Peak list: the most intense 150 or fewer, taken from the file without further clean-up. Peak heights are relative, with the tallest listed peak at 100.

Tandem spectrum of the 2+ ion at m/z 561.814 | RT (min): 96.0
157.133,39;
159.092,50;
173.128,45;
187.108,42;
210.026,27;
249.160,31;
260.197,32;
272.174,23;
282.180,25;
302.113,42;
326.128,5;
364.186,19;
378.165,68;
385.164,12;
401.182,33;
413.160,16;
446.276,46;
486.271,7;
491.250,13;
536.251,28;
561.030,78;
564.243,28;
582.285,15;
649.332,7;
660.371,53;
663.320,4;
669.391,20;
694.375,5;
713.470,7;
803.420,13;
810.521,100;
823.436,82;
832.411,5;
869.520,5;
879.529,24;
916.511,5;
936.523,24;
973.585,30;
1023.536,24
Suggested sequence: VSIYVDWIK (high, 99%)
Intensity explained: 46%
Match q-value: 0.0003
Species: Salmo salar
Observed mass: 1121.613 Da
Order not fixed by the main ion series: V1-S2, V5-D6, I8-K9
Peak assignments: 159.092 imm W; 187.108 b2+; 260.197 y2+; 282.180 b3-H2O+; 364.186 internal SIY; 378.165 internal YVD; 401.182 internal VDW; 446.276 y3+; 491.250 internal IYVD; 564.243 internal YVDW; 660.371 y5+; 823.436 y6+; 936.523 y7+

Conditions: Sample origin: Salmo salar. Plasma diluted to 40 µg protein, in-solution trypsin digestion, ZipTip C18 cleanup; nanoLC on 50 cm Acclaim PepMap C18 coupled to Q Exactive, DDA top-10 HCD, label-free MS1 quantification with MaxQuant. Experimental condition: material: blood plasma. Protease used: trypsin. MS instrument: Q Exactive.